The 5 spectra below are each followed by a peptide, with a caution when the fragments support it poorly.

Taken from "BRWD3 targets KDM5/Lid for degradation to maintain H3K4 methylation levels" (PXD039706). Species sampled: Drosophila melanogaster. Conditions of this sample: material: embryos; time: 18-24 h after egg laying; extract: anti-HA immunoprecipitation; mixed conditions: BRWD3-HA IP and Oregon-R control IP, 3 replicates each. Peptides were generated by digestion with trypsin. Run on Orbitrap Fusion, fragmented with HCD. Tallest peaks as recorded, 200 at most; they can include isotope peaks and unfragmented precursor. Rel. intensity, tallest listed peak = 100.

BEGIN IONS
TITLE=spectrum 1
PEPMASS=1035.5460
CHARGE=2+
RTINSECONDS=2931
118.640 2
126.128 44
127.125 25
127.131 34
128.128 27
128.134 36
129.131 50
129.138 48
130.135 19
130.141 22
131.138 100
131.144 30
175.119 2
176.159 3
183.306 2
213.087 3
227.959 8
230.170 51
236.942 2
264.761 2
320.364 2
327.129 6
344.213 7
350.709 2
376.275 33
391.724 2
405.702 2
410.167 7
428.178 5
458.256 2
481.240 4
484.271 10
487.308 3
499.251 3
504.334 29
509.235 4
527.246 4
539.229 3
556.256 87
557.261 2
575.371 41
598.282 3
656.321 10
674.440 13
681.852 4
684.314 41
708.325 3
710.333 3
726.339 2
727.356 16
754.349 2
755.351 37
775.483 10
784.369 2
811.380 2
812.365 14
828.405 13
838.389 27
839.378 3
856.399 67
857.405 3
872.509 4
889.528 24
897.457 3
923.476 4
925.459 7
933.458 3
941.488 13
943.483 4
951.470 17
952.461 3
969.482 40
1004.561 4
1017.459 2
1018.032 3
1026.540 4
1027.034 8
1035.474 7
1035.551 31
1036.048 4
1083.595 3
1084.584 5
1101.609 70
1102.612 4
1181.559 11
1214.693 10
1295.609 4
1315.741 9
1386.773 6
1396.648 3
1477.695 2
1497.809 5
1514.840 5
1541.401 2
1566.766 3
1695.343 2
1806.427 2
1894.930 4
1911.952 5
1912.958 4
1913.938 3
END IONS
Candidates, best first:
  [+229.1629]-NN[-17.0265]DQATLPDNTVAQK[+229.1629] (prob. 50%)
Fragment ions: 126.128 = reporter; 127.125 = reporter; 127.131 = reporter; 128.128 = reporter; 128.134 = reporter; 129.131 = reporter; 129.138 = reporter; 130.135 = reporter; 130.141 = reporter; 131.138 = reporter; 131.144 = reporter; 213.087 = int PD; 230.170 = intact tag; 327.129 = int PDN; 344.213 = b1; 376.275 = y1; 428.178 = int PDNT; 487.308 = y2-NH3; 504.334 = y2; 527.246 = int PDNTV; 539.229 = b3-NH3; 556.256 = b3; 557.261 = b3 iso1; 575.371 = y3; 598.282 = int PDNTVA; 656.321 = a4; 674.440 = y4; 684.314 = b4; 727.356 = a5; 755.351 = b5; 775.483 = y5; 828.405 = a6; 838.389 = b6-H2O; 839.378 = b6-NH3; 856.399 = b6; 857.405 = b6 iso1; 872.509 = y6-NH3; 889.528 = y6; 941.488 = a7; 951.470 = b7-H2O; 952.461 = b7-NH3; 969.482 = b7; 1004.561 = y7; 1026.540 = p-H2O(2+); 1027.034 = p-NH3(2+); 1035.551 = p(2+); 1036.048 = p(2+) iso1; 1083.595 = y8-H2O; 1084.584 = y8-NH3; 1101.609 = y8; 1102.612 = y8 iso1; 1181.559 = b9; 1214.693 = y9; 1295.609 = b10; 1315.741 = y10; 1386.773 = y11; 1396.648 = b11; 1497.809 = y12-NH3; 1514.840 = y12; 1566.766 = b13

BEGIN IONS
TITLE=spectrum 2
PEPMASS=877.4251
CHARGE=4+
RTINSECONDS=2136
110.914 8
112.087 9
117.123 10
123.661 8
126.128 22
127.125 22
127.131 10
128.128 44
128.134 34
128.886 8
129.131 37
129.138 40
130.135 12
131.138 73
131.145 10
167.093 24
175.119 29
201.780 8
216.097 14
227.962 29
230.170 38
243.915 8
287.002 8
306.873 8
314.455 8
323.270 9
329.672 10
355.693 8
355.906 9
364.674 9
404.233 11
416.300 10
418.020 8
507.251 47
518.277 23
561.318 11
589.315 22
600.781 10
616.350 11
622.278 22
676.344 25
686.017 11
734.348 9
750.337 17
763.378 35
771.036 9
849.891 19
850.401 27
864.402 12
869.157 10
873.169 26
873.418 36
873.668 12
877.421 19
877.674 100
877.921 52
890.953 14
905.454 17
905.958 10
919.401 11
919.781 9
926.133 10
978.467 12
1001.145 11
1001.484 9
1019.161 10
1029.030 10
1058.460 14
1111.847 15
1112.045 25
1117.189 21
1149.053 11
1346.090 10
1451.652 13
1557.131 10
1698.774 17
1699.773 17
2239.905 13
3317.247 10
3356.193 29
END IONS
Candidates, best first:
  [+229.1629]-SSNASSSQSQEEK[+229.1629]PTSQLNNH[+57.0215]QDASSSR (prob. 75%)
Fragment ions: 112.087 = imm. R-NH3; 126.128 = reporter; 127.125 = reporter; 127.131 = reporter; 128.128 = reporter; 128.134 = reporter; 129.131 = reporter; 129.138 = reporter; 130.135 = reporter; 131.138 = reporter; 131.145 = reporter; 175.119 = y1; 216.097 = int SQ; 230.170 = intact tag; 404.233 = b2; 507.251 = y5; 518.277 = b3; 561.318 = a4; 589.315 = b4; 616.350 = int EEK[+229.1629]; 622.278 = y6; 676.344 = b5; 686.017 = y16(3+); 750.337 = y7; 763.378 = b6; 849.891 = y15(2+); 850.401 = b7; 873.169 = p-NH3(4+); 873.418 = p-NH3(4+) iso1; 873.668 = p-NH3(4+) iso2; 877.421 = p(4+); 919.781 = b21(3+); 978.467 = b8; 1058.460 = y9; 1149.053 = y18-NH3(2+); 1451.652 = b12; 1698.774 = y15; 1699.773 = y15 iso1

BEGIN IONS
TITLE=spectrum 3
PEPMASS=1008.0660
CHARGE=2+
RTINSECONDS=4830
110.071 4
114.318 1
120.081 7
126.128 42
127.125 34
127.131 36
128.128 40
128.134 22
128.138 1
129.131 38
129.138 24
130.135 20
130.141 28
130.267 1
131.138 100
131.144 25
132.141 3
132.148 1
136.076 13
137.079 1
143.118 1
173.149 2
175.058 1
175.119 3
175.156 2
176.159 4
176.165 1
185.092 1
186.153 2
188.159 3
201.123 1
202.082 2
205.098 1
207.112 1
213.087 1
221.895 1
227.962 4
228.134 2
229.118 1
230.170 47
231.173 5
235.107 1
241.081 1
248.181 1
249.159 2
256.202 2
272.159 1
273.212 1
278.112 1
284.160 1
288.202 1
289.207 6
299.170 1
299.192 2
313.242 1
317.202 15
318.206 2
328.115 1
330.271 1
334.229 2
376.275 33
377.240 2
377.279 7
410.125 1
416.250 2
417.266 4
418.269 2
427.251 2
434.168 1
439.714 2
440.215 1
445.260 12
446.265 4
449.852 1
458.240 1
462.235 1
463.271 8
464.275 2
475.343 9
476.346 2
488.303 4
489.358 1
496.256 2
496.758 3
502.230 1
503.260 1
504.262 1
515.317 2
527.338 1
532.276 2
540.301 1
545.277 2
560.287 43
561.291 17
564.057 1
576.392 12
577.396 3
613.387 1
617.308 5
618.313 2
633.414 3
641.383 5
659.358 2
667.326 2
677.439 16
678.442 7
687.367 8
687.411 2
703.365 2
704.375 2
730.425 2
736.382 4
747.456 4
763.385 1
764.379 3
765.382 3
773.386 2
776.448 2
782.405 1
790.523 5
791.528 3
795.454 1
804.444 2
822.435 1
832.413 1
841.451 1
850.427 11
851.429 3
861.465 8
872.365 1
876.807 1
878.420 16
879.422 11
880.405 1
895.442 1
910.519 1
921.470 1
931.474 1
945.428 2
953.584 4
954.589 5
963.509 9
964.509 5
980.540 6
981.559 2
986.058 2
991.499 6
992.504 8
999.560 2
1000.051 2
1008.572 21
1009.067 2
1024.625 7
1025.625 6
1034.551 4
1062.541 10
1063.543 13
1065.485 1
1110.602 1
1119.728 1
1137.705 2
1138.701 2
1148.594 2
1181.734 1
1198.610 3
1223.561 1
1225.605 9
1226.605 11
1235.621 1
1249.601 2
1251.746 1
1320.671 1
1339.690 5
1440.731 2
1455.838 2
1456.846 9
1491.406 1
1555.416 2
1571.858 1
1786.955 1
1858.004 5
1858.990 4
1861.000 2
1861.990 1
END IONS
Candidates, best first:
  [+229.1629]-SQN[+0.9840]GFNIAYITTVK[+229.1629] (prob. 99%)
Modified residues: a TMT 6/10/11-plex tag on the N-terminus, deamidation on N3 and a TMT 6/10/11-plex tag on K14
Elemental formula: C86[13C]8H149N19[15N]2O27
Calculated monoisotopic mass: 2014.1141 Da
Intensity explained: 76%
Fragment ions: 120.081 = imm. F; 126.128 = reporter; 127.125 = reporter; 127.131 = reporter; 128.128 = reporter; 128.134 = reporter; 128.138 = reporter; 129.131 = reporter; 129.138 = reporter; 130.135 = reporter; 130.141 = reporter; 131.138 = reporter; 131.144 = reporter; 132.141 = reporter iso1; 132.148 = reporter iso1; 136.076 = imm. Y; 137.079 = imm. Y iso1; 201.123 = int TV; 205.098 = int GF; 207.112 = int AY-CO; 228.134 = int NI; 230.170 = intact tag; 231.173 = intact tag iso1; 235.107 = int AY; 289.207 = a1; 299.170 = int NIA; 317.202 = b1; 318.206 = b1 iso1; 376.275 = y1; 377.279 = y1 iso1; 417.266 = a2; 418.269 = a2 iso1; 427.251 = b2-H2O; 434.168 = int N[+0.9840]GFN; 445.260 = b2; 446.265 = b2 iso1; 462.235 = int NIAY; 475.343 = y2; 476.346 = y2 iso1; 560.287 = b3; 561.291 = b3 iso1; 576.392 = y3; 577.396 = y3 iso1; 617.308 = b4; 618.313 = b4 iso1; 677.439 = y4; 678.442 = y4 iso1; 736.382 = a5; 764.379 = b5; 790.523 = y5; 791.528 = y5 iso1; 841.451 = y13-NH3(2+); 850.427 = a6; 851.429 = a6 iso1; 878.420 = b6; 879.422 = b6 iso1; 953.584 = y6; 963.509 = a7; 964.509 = a7 iso1; 991.499 = b7; 1024.625 = y7; 1025.625 = y7 iso1; 1034.551 = a8; 1062.541 = b8; 1063.543 = b8 iso1; 1137.705 = y8; 1138.701 = y8 iso1; 1225.605 = b9; 1226.605 = b9 iso1; 1251.746 = y9; 1320.671 = b10-H2O; 1455.838 = y11

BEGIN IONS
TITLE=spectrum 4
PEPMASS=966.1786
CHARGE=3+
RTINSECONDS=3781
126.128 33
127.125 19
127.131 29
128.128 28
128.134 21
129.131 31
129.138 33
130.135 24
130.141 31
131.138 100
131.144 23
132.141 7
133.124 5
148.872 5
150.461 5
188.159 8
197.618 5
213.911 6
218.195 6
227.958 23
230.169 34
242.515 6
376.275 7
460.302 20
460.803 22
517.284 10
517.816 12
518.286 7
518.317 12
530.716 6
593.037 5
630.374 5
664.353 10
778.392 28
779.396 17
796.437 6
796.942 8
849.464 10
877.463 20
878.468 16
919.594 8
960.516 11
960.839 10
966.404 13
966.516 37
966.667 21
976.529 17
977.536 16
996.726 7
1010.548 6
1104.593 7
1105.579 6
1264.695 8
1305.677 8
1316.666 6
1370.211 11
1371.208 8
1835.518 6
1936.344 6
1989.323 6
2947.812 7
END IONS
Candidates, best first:
  [+229.1629]-TGEFNVVQAETNIN[+0.9840]DDGEK[+229.1629]K[+229.1629] (prob. 45%)
  [+229.1629]-TGEFNVVQAETNINDDGEK[+229.1629]K[+229.1629] isolated at M+1 (prob. 25%)
  [+229.1629]-TGEFNVVQ[+0.9840]AETNINDDGEK[+229.1629]K[+229.1629] (prob. 15%)
  [+229.1629]-TGEFNVVQAETN[+0.9840]INDDGEK[+229.1629]K[+229.1629] (prob. 10%)
Fragment ions for the leading candidate: 126.128 = reporter; 127.125 = reporter; 127.131 = reporter; 128.128 = reporter; 128.134 = reporter; 129.131 = reporter; 129.138 = reporter; 130.135 = reporter; 130.141 = reporter; 131.138 = reporter; 131.144 = reporter; 132.141 = reporter iso1; 230.169 = intact tag; 376.275 = y1; 460.302 = y4(2+); 460.803 = y4(2+) iso1; 517.284 = b3; 517.816 = y5(2+); 518.317 = y5(2+) iso1; 664.353 = b4; 778.392 = b5; 779.396 = b5 iso1; 796.942 = y10(2+); 849.464 = a6; 877.463 = b6; 878.468 = b6 iso1; 919.594 = y4; 960.516 = p-NH3(3+); 976.529 = b7; 977.536 = b7 iso1; 1010.548 = y14(2+); 1104.593 = b8; 1264.695 = y7

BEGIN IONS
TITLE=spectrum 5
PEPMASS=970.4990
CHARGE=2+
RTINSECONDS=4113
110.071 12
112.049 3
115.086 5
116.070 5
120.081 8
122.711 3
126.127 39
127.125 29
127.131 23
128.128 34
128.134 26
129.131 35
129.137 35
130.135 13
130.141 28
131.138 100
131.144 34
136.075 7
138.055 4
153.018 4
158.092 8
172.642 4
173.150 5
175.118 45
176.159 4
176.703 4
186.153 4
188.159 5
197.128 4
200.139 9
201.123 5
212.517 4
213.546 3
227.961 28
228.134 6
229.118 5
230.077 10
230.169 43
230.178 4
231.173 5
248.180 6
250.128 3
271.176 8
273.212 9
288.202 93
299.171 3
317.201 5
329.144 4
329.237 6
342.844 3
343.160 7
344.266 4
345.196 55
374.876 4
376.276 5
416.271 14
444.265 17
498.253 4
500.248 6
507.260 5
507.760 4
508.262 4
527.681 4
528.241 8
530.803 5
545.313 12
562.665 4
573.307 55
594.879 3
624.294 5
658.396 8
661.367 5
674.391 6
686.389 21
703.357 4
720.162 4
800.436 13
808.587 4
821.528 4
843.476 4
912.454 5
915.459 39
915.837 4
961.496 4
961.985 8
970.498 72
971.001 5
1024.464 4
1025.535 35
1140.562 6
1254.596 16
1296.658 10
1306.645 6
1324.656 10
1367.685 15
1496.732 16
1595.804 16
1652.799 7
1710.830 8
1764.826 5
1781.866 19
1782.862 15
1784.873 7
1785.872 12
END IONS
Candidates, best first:
  [+229.1629]-DVEINDLN[-17.0265]AQVNDLR (prob. 45%)
  [+229.1629]-DVEINDLNAQ[-17.0265]VNDLR (prob. 15%)
  [+229.1629]-DVEINDLNAQVN[-17.0265]DLR (prob. 10%)
Fragment ions for the leading candidate: 126.127 = reporter; 127.125 = reporter; 127.131 = reporter; 128.128 = reporter; 128.134 = reporter; 129.131 = reporter; 129.137 = reporter; 130.135 = reporter; 130.141 = reporter; 131.138 = reporter; 131.144 = reporter; 158.092 = y1-NH3; 175.118 = y1; 200.139 = int IN-CO; 201.123 = int VE-CO; 228.134 = int IN; 229.118 = int VE; 230.077 = int ND; 230.169 = intact tag; 231.173 = intact tag iso1; 271.176 = y2-NH3; 288.202 = y2; 299.171 = int AQV; 317.201 = a1; 329.144 = int VND; 343.160 = int IND; 345.196 = b1; 416.271 = a2; 444.265 = b2; 500.248 = y4-NH3; 545.313 = a3; 573.307 = b3; 658.396 = a4; 686.389 = b4; 800.436 = b5; 912.454 = y8; 915.459 = b6; 961.496 = p-H2O(2+); 961.985 = p-NH3(2+); 970.498 = p(2+); 971.001 = p(2+) iso1; 1025.535 = y9; 1140.562 = y10; 1254.596 = y11; 1296.658 = a10; 1306.645 = b10-H2O; 1324.656 = b10; 1367.685 = y12; 1496.732 = y13; 1595.804 = y14; 1652.799 = b13